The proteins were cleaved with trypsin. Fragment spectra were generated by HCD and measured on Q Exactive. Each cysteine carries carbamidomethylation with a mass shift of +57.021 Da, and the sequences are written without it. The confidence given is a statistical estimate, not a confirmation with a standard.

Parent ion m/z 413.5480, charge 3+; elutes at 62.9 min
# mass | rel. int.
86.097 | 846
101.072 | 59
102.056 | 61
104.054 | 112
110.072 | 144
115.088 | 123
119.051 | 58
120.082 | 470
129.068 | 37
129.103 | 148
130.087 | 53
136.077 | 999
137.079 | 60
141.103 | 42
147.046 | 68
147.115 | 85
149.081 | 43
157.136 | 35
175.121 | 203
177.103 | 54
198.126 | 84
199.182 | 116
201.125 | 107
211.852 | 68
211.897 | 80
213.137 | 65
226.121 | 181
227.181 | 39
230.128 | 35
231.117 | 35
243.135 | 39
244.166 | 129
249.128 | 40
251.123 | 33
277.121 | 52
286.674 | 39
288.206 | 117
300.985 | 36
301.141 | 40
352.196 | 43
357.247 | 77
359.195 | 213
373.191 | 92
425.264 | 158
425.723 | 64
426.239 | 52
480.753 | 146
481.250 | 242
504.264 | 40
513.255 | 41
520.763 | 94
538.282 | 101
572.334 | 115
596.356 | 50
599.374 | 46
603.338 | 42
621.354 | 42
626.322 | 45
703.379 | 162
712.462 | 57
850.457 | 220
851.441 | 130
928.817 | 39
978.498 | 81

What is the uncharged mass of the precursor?
1237.622 Da = 3 × (m/z − 1.00728).

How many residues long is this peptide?
Its length is 9 residues.

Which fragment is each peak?
| m/z | ion |
|---|---|
| 175.121 | y1 +R |
| 288.206 | y2 +L |
| 425.264 | y3 +H |
| 213.137 | y3^2 |
| 572.334 | y4 +F |
| 286.674 | y4^2 |
| 703.379 | y5 +M |
| 352.196 | y5^2 |
| 850.457 | y6 +F |
| 425.723 | y6^2 |
| 978.498 | y7 +Q |
| 538.282 | y8^2 +P |
| 359.195 | y8^3 |
| 481.250 | y7-NH3^2 |
| 198.126 | internal PQ-CO |
| 226.121 | internal PQ |
| 373.191 | internal PQF |
| 86.097 | imm(L/I) |
| 101.072 | imm(Q) |
| 104.054 | imm(M) |
| 110.072 | imm(H) |
| 120.082 | imm(F) |
| 136.077 | imm(Y) |
| 137.079 | imm(Y) 13C |

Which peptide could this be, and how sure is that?
YPQFMFHLR
How sure: high, 99%
Close rivals: none